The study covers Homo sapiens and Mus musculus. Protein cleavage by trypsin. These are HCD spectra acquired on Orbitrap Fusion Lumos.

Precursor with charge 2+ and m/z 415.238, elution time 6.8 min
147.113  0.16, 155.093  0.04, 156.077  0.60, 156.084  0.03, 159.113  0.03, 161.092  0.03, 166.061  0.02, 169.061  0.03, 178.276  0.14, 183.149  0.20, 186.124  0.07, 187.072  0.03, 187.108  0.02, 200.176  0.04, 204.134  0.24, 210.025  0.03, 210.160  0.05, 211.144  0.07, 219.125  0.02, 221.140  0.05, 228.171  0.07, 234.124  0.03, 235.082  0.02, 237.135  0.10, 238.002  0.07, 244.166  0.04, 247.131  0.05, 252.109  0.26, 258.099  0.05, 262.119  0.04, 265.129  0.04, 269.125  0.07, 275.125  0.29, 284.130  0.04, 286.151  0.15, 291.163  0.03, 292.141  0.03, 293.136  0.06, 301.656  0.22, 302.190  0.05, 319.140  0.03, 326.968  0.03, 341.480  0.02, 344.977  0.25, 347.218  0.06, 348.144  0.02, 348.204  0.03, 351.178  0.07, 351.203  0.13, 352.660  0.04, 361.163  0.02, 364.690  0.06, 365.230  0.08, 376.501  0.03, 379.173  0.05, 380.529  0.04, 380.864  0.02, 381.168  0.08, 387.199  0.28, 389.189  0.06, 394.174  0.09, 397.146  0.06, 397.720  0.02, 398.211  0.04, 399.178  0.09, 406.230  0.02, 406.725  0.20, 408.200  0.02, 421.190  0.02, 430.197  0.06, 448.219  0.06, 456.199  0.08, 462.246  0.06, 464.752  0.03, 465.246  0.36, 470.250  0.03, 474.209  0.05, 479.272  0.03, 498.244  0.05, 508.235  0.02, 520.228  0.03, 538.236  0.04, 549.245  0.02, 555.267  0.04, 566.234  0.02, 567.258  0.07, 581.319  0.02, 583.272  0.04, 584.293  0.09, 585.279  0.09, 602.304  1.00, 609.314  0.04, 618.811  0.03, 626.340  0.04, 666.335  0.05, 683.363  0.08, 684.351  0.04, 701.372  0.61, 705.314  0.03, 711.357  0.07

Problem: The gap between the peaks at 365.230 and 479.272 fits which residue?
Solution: The two peaks differ by 114.042; this matches asparagine (N), residue mass 114.043.

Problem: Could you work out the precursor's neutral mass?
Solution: Taking the proton mass 1.00728 off the m/z and then multiplying by 2 gives 828.461 Da.

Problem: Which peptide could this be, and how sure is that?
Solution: KVHNFGK (confidence 99%)

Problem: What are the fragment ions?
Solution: 147.113 [y1], 186.124 [y2-H2O], 187.108 [y2-NH3], 200.176 [a2], 204.134 [y2], 210.160 [b2-H2O], 211.144 [b2-NH3], 228.171 [b2], 234.124 [internal NF-CO], 237.135 [internal VH], 252.109 [internal HN], 262.119 [internal NF], 301.656 [y5++], 319.140 [internal NFG], 347.218 [b3-H2O], 348.204 [b3-NH3], 351.178 [internal VHN], 351.203 [y3], 365.230 [b3], 399.178 [internal HNF], 406.230 [parent-H2O++], 406.725 [parent-NH3++], 448.219 [y4-NH3], 456.199 [internal HNFG], 462.246 [b4-NH3], 465.246 [y4], 479.272 [b4], 498.244 [internal VHNF], 585.279 [y5-NH3], 602.304 [y5], 609.314 [b5-NH3], 626.340 [b5], 666.335 [b6-NH3], 683.363 [b6], 684.351 [y6-NH3], 701.372 [y6]

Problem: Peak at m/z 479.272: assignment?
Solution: The identity of the m/z 479.272 peak is b4: the first 4 residues (KVHN), charge 1+.

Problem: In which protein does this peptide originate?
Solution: Pleckstrin homology domain-containing family A member 5 (PLEKHA5, Q9HAU0, Homo sapiens), residues 151 to 157 (other genes whose proteins hold it: 1).

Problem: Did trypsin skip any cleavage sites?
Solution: 1, on the C-terminal side of K1.

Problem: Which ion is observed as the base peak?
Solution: Peak m/z 602.304 -> y5: the last 5 residues (HNFGK), charge 1+.